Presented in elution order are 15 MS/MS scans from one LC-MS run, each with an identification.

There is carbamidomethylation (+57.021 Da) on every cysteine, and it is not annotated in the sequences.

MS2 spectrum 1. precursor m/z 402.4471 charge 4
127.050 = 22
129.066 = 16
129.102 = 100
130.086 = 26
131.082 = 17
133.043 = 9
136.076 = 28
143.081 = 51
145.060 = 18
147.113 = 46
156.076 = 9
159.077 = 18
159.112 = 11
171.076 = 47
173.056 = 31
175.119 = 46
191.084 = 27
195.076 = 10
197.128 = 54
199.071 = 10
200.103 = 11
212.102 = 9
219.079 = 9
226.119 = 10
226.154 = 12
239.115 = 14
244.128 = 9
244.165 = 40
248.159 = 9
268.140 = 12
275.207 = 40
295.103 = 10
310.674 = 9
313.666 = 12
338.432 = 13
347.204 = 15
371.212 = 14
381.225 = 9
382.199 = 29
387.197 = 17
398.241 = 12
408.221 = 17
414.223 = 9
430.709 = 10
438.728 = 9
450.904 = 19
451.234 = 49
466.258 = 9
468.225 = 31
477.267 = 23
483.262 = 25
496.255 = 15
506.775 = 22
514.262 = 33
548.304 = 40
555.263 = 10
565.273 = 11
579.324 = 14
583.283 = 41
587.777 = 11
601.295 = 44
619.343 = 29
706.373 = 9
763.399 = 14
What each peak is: y1 = 147.113 | y2 = 275.207 | y4 = 477.267 | y5 = 548.304 | y6 = 619.343 | y7 = 706.373 | y8 = 763.399 | y8²⁺ = 382.199 | y10²⁺ = 468.225 | b4 = 514.262 | b5 = 601.295 | y1-H2O = 129.102 | y1-NH3 = 130.086 | y9-H2O²⁺ = 430.709 | b2-H2O = 268.140 | b3-H2O = 381.225 | b4-H2O = 496.255 | b5-H2O = 583.283
Proposed sequence: ERLDSAGDGSAASDKK [0.99]
PTMs: none | Molecular formula: C63H107N21O28 | Intensity explained: 39% | Protein match: Uncharacterized protein (GL50803_0021628, A8BHN6) | Location: 236-251 | Neutral mass: 1605.759 Da

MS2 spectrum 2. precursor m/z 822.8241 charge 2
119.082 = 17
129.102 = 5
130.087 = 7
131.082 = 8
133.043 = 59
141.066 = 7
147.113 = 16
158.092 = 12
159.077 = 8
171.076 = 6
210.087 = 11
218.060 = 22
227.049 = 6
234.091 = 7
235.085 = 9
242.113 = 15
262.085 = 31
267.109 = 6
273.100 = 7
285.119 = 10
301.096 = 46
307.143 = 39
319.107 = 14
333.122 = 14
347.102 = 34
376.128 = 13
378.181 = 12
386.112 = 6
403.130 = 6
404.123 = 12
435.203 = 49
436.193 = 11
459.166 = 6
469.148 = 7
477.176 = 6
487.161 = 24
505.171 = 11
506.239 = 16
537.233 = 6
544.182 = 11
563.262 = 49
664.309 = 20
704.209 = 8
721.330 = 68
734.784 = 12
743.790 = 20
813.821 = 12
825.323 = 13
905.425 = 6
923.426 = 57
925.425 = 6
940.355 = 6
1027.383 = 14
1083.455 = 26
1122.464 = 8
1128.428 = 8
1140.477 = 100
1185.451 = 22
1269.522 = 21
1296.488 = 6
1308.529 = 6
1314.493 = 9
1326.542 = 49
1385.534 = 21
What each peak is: y1 = 147.113 | y2 = 307.143 | y3 = 378.181 | y4 = 435.203 | y5 = 506.239 | y6 = 563.262 | y7 = 664.309 | y8 = 721.330 | y10 = 923.426 | y11 = 1083.455 | y12 = 1140.477 | y13 = 1269.522 | y14 = 1326.542 | y15²⁺ = 743.790 | b2 = 159.077 | b3 = 319.107 | b4 = 376.128 | b5 = 505.171 | y1-H2O = 129.102 | y1-NH3 = 130.087 | y12-H2O = 1122.464 | y14-H2O = 1308.529 | y15-H2O²⁺ = 734.784 | b2-H2O = 141.066 | b3-H2O = 301.096 | b5-H2O = 487.161 | b6-H2O = 544.182 | b7-H2O = 704.209 | a2 = 131.082 | a5 = 477.176 | precursor-H2O²⁺ = 813.821 | internal CG = 218.060 | internal CGE = 347.102 | internal CGEG = 404.123 | Imm-C(cam) = 133.043
Proposed sequence: GTCGEGCTTGTGAGACK [0.99]
PTMs: only the fixed ones | Molecular formula: C60H101N21O27S3 | Intensity explained: 74% | Neutral mass: 1643.634 Da
Likely also present: TCAEGTSDGCATCEK (2+, m/z 823.81): b2 = 262.085 | b3 = 333.122 | y4 = 537.233 | y7 = 825.323 | y8 = 940.355 | y9 = 1027.383 | y10 = 1128.428 | y11 = 1185.451 | y12 = 1314.493 | y13 = 1385.534

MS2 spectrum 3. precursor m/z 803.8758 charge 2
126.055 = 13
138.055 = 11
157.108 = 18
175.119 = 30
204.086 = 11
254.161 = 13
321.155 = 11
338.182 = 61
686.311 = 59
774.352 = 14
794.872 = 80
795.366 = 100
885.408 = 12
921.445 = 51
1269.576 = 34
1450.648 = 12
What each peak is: y1 = 175.119 | y2 = 338.182 | y8 = 921.445 | y13 = 1450.648 | b2 = 254.161 | b6 = 686.311 | b8 = 885.408 | b12 = 1269.576 | y1-H2O = 157.108 | y2-NH3 = 321.155 | precursor-H2O²⁺ = 794.872 | precursor-NH3²⁺ = 795.366
Proposed sequence: RPSTEDAQPSAEYR [0.90]
PTMs: none | Molecular formula: C66H103N21O26 | Intensity explained: 91% | Protein match: Ankyrin repeat protein 1 (GL50803_0017551, A8BPT2) | Location: 509-522 | Neutral mass: 1605.737 Da

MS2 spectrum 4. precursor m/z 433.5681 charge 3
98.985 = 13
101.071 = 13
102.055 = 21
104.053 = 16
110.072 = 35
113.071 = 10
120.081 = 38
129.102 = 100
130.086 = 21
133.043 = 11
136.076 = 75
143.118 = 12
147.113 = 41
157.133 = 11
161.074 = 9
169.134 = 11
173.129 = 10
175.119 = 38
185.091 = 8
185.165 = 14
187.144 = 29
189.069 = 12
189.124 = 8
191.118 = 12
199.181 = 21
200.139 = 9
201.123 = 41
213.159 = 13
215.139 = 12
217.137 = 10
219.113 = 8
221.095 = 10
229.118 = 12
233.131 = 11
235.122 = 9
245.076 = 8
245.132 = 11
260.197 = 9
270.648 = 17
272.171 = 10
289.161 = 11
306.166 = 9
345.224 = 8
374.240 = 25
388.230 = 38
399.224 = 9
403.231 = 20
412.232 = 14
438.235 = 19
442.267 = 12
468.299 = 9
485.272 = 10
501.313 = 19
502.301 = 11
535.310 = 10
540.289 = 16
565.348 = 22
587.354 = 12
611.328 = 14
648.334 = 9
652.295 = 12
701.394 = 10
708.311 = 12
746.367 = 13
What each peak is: y1 = 175.119 | y3 = 403.231 | y4 = 540.289 | y4²⁺ = 270.648 | y5 = 611.328 | y5²⁺ = 306.166 | a2 = 233.131 | precursor-CH4SO³⁺ = 412.232 | Imm-M = 104.053 | Imm-H = 110.072
Proposed sequence: M(+15.99)IKDAIAHLDR [0.90]
PTMs: oxidation on M1 | Molecular formula: C55H95N17O17S | Intensity explained: 17% | Neutral mass: 1297.682 Da

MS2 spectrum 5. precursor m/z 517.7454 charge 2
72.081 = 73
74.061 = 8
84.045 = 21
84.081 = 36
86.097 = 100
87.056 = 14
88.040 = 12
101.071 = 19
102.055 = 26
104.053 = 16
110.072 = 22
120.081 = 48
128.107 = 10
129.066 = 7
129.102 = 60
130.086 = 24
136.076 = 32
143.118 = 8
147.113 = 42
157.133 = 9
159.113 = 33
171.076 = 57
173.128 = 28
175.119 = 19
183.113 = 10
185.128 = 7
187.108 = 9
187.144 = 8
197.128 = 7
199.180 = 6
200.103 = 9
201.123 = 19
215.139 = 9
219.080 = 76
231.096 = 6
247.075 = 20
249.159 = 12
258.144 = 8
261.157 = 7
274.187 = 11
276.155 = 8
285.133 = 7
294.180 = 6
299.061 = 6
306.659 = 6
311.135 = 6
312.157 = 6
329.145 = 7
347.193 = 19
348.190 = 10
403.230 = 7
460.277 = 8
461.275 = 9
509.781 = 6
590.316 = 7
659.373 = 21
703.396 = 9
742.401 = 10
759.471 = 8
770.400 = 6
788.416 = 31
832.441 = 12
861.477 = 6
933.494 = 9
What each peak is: y1 = 147.113 | y2 = 276.155 | y3 = 347.193 | y4 = 460.277 | y6 = 659.373 | y7 = 788.416 | b2 = 247.075 | y1-H2O = 129.102 | y1-NH3 = 130.086 | y2-H2O = 258.144 | y7-H2O = 770.400 | a1 = 88.040 | a2 = 219.080 | internal EAQ-H2O = 311.135 | internal EAQ = 329.145 | Imm-E-H2O = 84.045 | Imm-K-NH3 = 84.081 | Imm-L/I = 86.097 | Imm-Q = 101.071 | Imm-E = 102.055 | Imm-M = 104.053
Proposed sequence: DMEAQIAEK [0.99]
PTMs: none | Molecular formula: C42H71N11O17S | Intensity explained: 48% | Protein match: Uncharacterized protein (GL50803_0016648, A8BE31) | Location: 718-726 | Neutral mass: 1033.476 Da

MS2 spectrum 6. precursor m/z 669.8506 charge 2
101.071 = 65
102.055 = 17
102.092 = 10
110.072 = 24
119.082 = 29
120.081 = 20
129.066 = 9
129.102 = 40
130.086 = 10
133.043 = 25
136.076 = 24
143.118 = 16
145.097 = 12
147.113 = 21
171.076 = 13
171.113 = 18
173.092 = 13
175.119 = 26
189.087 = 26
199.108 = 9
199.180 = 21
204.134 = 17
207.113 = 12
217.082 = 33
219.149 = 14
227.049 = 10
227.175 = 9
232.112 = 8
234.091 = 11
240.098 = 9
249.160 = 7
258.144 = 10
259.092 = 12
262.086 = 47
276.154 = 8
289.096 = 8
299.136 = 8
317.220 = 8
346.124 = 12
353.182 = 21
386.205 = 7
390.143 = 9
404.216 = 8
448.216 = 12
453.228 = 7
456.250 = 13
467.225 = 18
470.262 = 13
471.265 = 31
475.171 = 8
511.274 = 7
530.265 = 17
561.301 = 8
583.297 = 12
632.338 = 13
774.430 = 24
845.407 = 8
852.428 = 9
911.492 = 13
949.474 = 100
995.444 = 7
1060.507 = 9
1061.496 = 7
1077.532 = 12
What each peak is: y1 = 175.119 | y7 = 774.430 | y8 = 911.492 | y8²⁺ = 456.250 | b2 = 171.113 | b8²⁺ = 448.216 | a2 = 143.118 | Imm-Q = 101.071 | Imm-E = 102.055 | Imm-H = 110.072 | Imm-C(cam) = 133.043
Proposed sequence: AVEQHGLCVGIR [0.90]
PTMs: only the fixed ones | Molecular formula: C56H95N19O17S | Intensity explained: 23% | Protein match: 20S proteasome alpha subunit 7 (GL50803_0011486, A0A644F0P9) | Location: 30-41 | Neutral mass: 1337.687 Da

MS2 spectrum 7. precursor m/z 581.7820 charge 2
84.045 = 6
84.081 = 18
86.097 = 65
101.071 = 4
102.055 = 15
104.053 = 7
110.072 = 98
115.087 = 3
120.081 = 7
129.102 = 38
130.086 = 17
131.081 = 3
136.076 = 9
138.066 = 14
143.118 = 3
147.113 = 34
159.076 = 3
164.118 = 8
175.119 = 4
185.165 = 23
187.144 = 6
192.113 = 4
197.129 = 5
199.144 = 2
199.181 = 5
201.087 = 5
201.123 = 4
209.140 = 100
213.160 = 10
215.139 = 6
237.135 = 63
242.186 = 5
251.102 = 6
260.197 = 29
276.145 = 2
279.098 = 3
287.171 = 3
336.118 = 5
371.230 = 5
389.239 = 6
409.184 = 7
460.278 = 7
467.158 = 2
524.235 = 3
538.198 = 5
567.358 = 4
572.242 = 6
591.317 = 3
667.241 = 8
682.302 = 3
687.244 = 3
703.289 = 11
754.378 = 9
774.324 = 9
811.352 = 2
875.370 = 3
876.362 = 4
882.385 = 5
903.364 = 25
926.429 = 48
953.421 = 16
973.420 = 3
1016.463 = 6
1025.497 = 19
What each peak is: y1 = 147.113 | y2 = 260.197 | y3 = 389.239 | y4 = 460.278 | y5 = 591.317 | y6 = 754.378 | y8 = 926.429 | y9 = 1025.497 | b2 = 237.135 | b4 = 409.184 | b5 = 572.242 | b6 = 703.289 | b7 = 774.324 | b8 = 903.364 | y1-H2O = 129.102 | y1-NH3 = 130.086 | y2-H2O = 242.186 | y3-H2O = 371.230 | b3-H2O = 276.145 | a2 = 209.140 | a8 = 875.370 | internal AE = 201.087 | internal DY-CO = 251.102 | internal DY = 279.098 | internal GDY = 336.118 | internal GDYM = 467.158 | Imm-E-H2O = 84.045 | Imm-K-NH3 = 84.081 | Imm-L/I = 86.097 | Imm-E = 102.055 | Imm-M = 104.053 | Imm-H = 110.072 | Imm-Y = 136.076
Proposed sequence: HVGDYMAELK [0.99]
PTMs: none | Molecular formula: C51H79N13O16S | Intensity explained: 80% | Protein match: Ribosomal protein L5 (GL50803_0017395, E2RU47) | Location: 209-218 | Neutral mass: 1161.549 Da

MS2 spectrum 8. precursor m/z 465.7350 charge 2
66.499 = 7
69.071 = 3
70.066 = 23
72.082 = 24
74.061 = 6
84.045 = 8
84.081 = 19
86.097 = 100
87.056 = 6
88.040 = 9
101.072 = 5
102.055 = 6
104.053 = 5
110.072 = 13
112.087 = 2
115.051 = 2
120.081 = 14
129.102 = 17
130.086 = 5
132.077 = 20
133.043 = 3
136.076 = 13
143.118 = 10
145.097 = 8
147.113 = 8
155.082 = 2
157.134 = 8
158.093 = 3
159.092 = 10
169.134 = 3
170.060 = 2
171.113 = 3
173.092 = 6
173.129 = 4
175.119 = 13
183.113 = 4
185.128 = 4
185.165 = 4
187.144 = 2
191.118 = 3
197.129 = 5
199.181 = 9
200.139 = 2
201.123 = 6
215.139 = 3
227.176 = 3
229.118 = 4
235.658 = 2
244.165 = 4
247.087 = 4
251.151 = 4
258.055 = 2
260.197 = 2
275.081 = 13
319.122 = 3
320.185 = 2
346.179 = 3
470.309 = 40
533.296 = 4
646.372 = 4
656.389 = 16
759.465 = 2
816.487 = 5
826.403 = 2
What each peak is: y1 = 175.119 | y4 = 470.309 | y4²⁺ = 235.658 | y5 = 656.389 | b2 = 275.081 | y1-NH3 = 158.093 | y5-NH3²⁺ = 320.185 | b2-NH3 = 258.055 | a1 = 87.056 | a2 = 247.087 | Imm-P = 70.066 | Imm-V = 72.082 | Imm-R-NH3 = 112.087 | Imm-C(cam) = 133.043 | Imm-W = 159.092
Proposed sequence: NCWPVVR [0.95]
PTMs: only the fixed ones | Molecular formula: C41H63N13O10S | Intensity explained: 30% | Protein match: Ribosomal protein L8 (GL50803_0016086, E2RTN4) | Location: 194-200 | Neutral mass: 929.455 Da

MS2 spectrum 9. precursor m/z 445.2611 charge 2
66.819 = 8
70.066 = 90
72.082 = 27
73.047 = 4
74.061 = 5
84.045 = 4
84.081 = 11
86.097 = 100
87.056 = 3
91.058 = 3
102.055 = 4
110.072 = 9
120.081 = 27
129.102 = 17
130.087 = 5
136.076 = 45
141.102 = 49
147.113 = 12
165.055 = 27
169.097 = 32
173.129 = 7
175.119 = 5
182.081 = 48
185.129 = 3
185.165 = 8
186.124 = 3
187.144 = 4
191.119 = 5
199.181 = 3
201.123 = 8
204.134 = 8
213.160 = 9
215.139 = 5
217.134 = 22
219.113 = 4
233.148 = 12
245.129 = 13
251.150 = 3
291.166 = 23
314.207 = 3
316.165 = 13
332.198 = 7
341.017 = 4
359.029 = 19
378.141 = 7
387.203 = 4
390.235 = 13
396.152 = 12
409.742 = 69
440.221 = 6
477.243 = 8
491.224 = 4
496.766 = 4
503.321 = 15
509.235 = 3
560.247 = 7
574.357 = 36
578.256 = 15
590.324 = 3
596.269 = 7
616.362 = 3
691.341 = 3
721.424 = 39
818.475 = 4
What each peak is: y1 = 147.113 | y2 = 204.134 | y3 = 291.166 | y4 = 390.235 | y5 = 503.321 | y6 = 574.357 | y7 = 721.424 | y8 = 818.475 | y8²⁺ = 409.742 | b2 = 169.097 | b3 = 316.165 | b4 = 387.203 | y1-H2O = 129.102 | y1-NH3 = 130.087 | y2-H2O = 186.124 | a2 = 141.102 | internal AL = 185.129 | internal LV-CO = 185.165 | internal FA-CO = 191.119 | internal LV = 213.160 | internal PF-CO = 217.134 | internal FA = 219.113 | internal PF = 245.129 | internal FAL = 332.198 | Imm-P = 70.066 | Imm-V = 72.082 | Imm-K-NH3 = 84.081 | Imm-L/I = 86.097 | Imm-F = 120.081
Proposed sequence: APFALVSGK [0.99]
PTMs: none | Molecular formula: C42H68N10O11 | Intensity explained: 68% | Protein match: High cysteine membrane protein Group 2 (GL50803_0024880, A8B2I7) | Location: 748-756 | Neutral mass: 888.508 Da

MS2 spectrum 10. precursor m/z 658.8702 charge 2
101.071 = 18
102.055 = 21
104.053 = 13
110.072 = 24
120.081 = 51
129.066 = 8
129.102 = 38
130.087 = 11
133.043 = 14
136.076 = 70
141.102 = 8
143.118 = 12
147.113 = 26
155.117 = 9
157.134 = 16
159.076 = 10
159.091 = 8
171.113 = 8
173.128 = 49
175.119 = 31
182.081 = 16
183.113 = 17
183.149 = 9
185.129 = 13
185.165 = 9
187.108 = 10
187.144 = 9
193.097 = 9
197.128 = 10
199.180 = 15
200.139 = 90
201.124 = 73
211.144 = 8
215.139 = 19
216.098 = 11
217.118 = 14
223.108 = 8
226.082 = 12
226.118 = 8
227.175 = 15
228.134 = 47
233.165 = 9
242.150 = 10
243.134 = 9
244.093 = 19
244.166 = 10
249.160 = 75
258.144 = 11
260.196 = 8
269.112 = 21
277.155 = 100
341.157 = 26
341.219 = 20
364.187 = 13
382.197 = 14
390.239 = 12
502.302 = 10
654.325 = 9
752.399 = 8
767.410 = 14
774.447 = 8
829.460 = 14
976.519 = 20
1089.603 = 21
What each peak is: y1 = 147.113 | y2 = 260.196 | y4 = 502.302 | y7 = 829.460 | y8 = 976.519 | y9 = 1089.603 | b2 = 228.134 | b3 = 341.219 | y1-H2O = 129.102 | y1-NH3 = 130.087 | a2 = 200.139 | Imm-Q = 101.071 | Imm-F = 120.081
Proposed sequence: NILFNNVNQLK [0.99]
PTMs: none | Molecular formula: C59H97N17O17 | Intensity explained: 28% | Protein match: Kinase, NEK (GL50803_0017318, A8B3E4) | Location: 168-178 | Neutral mass: 1315.726 Da

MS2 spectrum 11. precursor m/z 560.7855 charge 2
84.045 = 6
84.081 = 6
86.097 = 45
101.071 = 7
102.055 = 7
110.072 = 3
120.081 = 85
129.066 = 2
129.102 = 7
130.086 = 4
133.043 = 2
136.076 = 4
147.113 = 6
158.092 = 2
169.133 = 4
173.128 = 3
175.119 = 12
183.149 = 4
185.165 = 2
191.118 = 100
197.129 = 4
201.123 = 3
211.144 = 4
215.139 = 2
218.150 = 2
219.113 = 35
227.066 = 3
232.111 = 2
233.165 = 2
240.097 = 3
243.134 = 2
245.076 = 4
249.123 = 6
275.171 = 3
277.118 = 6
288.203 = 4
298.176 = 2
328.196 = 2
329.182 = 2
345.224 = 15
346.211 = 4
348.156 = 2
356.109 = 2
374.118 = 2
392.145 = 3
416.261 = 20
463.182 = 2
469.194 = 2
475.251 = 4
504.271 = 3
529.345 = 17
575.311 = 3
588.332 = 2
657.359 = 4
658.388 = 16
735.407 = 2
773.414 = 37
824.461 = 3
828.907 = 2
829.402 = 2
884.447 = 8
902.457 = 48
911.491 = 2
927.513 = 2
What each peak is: y1 = 175.119 | y2 = 288.203 | y3 = 345.224 | y4 = 416.261 | y5 = 529.345 | y6 = 658.388 | y7 = 773.414 | y8 = 902.457 | b2 = 219.113 | b3 = 348.156 | b4 = 463.182 | y1-NH3 = 158.092 | y3-NH3 = 328.196 | y8-H2O = 884.447 | a2 = 191.118 | internal AG-CO = 101.071 | internal AG = 129.066 | internal EL-CO = 215.139 | internal ED-H2O = 227.066 | internal EL = 243.134 | internal ED = 245.076 | internal FE-CO = 249.123 | internal FE = 277.118 | internal EDE-H2O = 356.109 | internal EDE = 374.118 | internal FED = 392.145 | Imm-E-H2O = 84.045 | Imm-L/I = 86.097 | Imm-E = 102.055 | Imm-F = 120.081
Proposed sequence: AFEDELAGLR [0.99]
PTMs: none | Molecular formula: C49H77N13O17 | Intensity explained: 82% | Neutral mass: 1119.556 Da

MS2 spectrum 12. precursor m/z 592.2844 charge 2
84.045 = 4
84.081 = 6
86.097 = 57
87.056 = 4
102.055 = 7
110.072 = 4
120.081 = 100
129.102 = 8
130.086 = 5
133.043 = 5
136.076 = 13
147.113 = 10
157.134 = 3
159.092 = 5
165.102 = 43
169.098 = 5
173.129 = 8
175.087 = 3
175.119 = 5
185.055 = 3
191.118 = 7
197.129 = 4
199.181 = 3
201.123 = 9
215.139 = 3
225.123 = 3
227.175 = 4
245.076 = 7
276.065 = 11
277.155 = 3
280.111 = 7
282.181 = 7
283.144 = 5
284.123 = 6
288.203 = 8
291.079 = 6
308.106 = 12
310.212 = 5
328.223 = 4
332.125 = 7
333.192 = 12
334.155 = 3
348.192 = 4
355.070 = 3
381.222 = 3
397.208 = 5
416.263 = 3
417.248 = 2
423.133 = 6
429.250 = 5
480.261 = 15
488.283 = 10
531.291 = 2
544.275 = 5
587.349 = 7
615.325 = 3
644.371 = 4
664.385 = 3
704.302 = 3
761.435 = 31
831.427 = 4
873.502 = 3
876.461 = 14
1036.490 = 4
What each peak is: y1 = 147.113 | y2 = 333.192 | y3 = 480.261 | y5 = 664.385 | y6 = 761.435 | y6²⁺ = 381.222 | y7 = 876.461 | y8 = 1036.490 | b2 = 308.106 | b3 = 423.133 | b6 = 704.302 | y1-H2O = 129.102 | y1-NH3 = 130.086 | a2 = 280.111 | internal PA = 169.098 | internal CD = 276.065 | internal PAI = 282.181 | internal DPA = 284.123 | internal FW = 334.155 | internal DPAI = 397.208 | internal PAIF = 429.250 | internal PAIFW = 615.325 | Imm-K-NH3 = 84.081 | Imm-L/I = 86.097 | Imm-F = 120.081 | Imm-C(cam) = 133.043 | Imm-W = 159.092
Proposed sequence: FCDPAIFWK [0.99]
PTMs: only the fixed ones | Molecular formula: C58H78N12O13S | Intensity explained: 61% | Protein match: Aldose reductase (GL50803_007260, A8BGX6) | Location: 300-308 | Neutral mass: 1182.554 Da

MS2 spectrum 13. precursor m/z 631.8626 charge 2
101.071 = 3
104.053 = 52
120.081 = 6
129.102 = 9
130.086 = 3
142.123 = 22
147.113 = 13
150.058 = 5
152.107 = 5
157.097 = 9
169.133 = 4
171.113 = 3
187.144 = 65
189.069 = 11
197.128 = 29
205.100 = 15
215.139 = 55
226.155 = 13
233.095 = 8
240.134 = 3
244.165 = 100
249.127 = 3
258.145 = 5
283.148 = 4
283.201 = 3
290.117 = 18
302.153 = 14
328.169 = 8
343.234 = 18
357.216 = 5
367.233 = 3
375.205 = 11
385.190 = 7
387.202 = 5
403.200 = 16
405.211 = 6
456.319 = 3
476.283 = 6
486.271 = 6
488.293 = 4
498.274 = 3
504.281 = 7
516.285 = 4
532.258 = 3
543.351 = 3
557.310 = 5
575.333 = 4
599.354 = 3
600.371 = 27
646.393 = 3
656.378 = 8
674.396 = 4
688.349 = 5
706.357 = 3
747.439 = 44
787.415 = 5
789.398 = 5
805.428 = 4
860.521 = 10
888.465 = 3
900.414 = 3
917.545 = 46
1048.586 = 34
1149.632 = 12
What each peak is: y1 = 147.113 | y2 = 244.165 | y3 = 343.234 | y4 = 456.319 | y5 = 543.351 | y6 = 600.371 | y7 = 747.439 | y8 = 860.521 | y9 = 917.545 | y10 = 1048.586 | y11 = 1149.632 | b2 = 215.139 | b4 = 403.200 | b5 = 516.285 | y1-H2O = 129.102 | y1-NH3 = 130.086 | y2-H2O = 226.155 | b2-H2O = 197.128 | b3-H2O = 328.169 | b4-H2O = 385.190 | b5-H2O = 498.274 | b8-H2O = 789.398 | a2 = 187.144 | a4 = 375.205 | a5 = 488.293 | internal GL = 171.113 | internal MG = 189.069 | internal TM-CO = 205.100 | internal TM = 233.095 | internal GSI-H2O = 240.134 | internal GSI = 258.145 | internal TMG = 290.117 | internal MGL = 302.153 | internal LFGS = 405.211 | Imm-M = 104.053 | Imm-F = 120.081
Proposed sequence: ITMGLFGSIVPK [0.99]
PTMs: none | Molecular formula: C59H99N13O15S | Intensity explained: 83% | Protein match: Peptidyl-prolyl cis-trans isomerase (GL50803_0017163, A8BC67) | Location: 23-34 | Neutral mass: 1261.711 Da

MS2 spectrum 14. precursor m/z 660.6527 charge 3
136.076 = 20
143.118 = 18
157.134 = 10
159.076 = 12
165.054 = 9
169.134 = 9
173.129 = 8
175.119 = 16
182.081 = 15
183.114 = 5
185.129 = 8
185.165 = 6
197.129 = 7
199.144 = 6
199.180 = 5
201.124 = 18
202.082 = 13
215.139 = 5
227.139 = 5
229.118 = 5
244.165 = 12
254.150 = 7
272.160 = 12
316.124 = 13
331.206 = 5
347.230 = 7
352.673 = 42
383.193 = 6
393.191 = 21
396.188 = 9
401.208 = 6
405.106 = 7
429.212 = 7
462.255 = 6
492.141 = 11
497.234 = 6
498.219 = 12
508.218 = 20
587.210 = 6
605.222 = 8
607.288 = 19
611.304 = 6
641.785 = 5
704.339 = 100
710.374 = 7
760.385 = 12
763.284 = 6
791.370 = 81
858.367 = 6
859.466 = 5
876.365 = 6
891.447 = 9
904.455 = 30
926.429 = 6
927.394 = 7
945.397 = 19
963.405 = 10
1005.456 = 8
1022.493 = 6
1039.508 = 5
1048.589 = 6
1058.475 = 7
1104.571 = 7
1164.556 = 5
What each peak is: y1 = 175.119 | y3 = 393.191 | y4 = 508.218 | y5 = 607.288 | y6 = 704.339 | y6²⁺ = 352.673 | y7 = 791.370 | y7²⁺ = 396.188 | y8 = 904.455 | y10 = 1104.571 | b2 = 159.076 | b3 = 272.160 | b9 = 963.405 | b3-H2O = 254.150 | b8-H2O = 858.367 | b9-H2O = 945.397 | b10-H2O = 1058.475 | a3 = 244.165 | internal AL-CO = 157.134 | internal PV-CO = 169.134 | internal LS-CO = 173.129 | internal LS-H2O = 183.114 | internal AL = 185.129 | internal PV = 197.129 | internal LS = 201.124 | internal DL = 229.118 | internal CED = 405.106 | internal SCED = 492.141
Proposed sequence: SALSCEDLSLLSPVDMSR [0.99]
PTMs: only the fixed ones | Molecular formula: C81H138N22O31S2 | Intensity explained: 65% | Protein match: Uncharacterized protein (GL50803_009183, A8BEW2) | Location: 709-726 | Neutral mass: 1978.936 Da

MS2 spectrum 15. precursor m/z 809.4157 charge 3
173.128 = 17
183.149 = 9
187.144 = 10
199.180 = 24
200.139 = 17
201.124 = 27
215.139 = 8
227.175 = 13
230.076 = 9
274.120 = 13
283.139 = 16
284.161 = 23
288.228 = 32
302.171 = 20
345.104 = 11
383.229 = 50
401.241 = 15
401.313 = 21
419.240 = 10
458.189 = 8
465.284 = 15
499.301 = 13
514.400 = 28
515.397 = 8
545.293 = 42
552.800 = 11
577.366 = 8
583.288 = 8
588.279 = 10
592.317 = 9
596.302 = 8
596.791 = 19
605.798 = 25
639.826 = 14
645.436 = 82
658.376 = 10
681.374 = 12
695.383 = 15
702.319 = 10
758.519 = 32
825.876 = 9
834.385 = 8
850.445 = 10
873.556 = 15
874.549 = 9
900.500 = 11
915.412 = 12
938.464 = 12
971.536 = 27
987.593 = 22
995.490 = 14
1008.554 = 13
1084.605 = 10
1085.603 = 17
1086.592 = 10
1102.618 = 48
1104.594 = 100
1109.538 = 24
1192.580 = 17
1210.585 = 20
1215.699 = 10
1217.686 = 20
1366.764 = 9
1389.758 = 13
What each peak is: y5 = 545.293 | y6 = 658.376 | y8 = 900.500 | y9 = 971.536 | y10 = 1084.605 | y13 = 1366.764 | b2 = 274.120 | y3-NH3 = 302.171 | b8-NH3 = 915.412 | b11-H2O = 1210.585
Proposed sequence: LCVANTSWQPANLAEIIPEATK [0.90]
PTMs: only the fixed ones | Molecular formula: C107H172N28O34S | Intensity explained: 15% | Protein match: Lipid binding protein (GL50803_005800, A0A644F1D4) | Location: 173-194 | Neutral mass: 2425.225 Da

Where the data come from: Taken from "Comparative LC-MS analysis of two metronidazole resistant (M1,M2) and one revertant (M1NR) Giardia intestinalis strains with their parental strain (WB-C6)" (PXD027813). The sample comes from Giardia lamblia ATCC 50803. The sample: material: trophozoite cells; medium: TYI-S-33; strain: WB-C6; genotype: parental, metronidazole sensitive. Digested with trypsin. MS2 spectra: HCD, acquired on Q Exactive Plus.